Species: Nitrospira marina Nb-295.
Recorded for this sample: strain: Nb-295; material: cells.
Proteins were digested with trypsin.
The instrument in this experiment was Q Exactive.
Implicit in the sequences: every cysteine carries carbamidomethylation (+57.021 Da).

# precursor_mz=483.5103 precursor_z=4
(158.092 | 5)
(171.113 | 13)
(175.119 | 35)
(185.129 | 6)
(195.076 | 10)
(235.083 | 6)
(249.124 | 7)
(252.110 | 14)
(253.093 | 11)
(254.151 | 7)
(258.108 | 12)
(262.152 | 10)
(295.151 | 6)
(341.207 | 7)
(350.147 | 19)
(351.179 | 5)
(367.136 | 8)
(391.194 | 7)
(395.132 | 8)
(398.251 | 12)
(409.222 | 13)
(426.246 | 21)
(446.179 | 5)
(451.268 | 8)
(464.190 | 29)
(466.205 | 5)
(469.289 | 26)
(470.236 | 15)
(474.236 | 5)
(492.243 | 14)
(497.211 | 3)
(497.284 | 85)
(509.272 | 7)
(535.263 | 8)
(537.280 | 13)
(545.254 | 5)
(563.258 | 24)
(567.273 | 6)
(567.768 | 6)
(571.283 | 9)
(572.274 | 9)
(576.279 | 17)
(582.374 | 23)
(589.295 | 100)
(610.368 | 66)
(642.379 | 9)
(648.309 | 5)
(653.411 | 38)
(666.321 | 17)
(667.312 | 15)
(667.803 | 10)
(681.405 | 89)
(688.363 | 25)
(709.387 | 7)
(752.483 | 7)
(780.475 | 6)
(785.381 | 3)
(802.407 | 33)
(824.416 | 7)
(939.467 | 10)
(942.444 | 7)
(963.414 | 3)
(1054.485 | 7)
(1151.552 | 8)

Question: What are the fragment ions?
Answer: 175.12: y1 +R | 391.19: y3 +TD | 492.24: y4 +T | 589.30: y5 +P | 295.15: y5(2+) | 688.36: y6 +V | 802.41: y7 +N | 939.47: y8 +H | 470.24: y8(2+) | 1054.49: y9 +D | 1151.55: y10 +P | 576.28: y10(2+) | 497.28: b5 | 610.37: b6 +L | 681.41: b7 +A | 341.21: b7(2+) | 780.48: b8 +V | 158.09: y1-17 | 474.24: y4-18 | 571.28: y5-18 | 572.27: y5-17 | 785.38: y7-17 | 567.27: y10-18(2+) | 567.77: y10-17(2+) | 469.29: a5 | 582.37: a6 | 653.41: a7 | 752.48: a8 | 171.11: AV internal | 185.13: LA internal | 252.11: HN internal | 253.09: DH internal | 350.15: PDH internal | 351.18: HNV internal | 367.14: DHN internal | 464.19: PDHN internal | 466.21: DHNV internal | 563.26: PDHNV internal

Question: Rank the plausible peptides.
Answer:
1. RPAATLAVPDHNVPTTDR: 98%

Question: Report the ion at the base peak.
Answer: The identity of the m/z 589.295 peak is y5: the last 5 residues (PTTDR), charge 1+.

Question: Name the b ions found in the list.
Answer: b5, b6, b7 and b8.

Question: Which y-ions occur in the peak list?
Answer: y1, y3, y4, y5, y6, y7, y8, y9 and y10.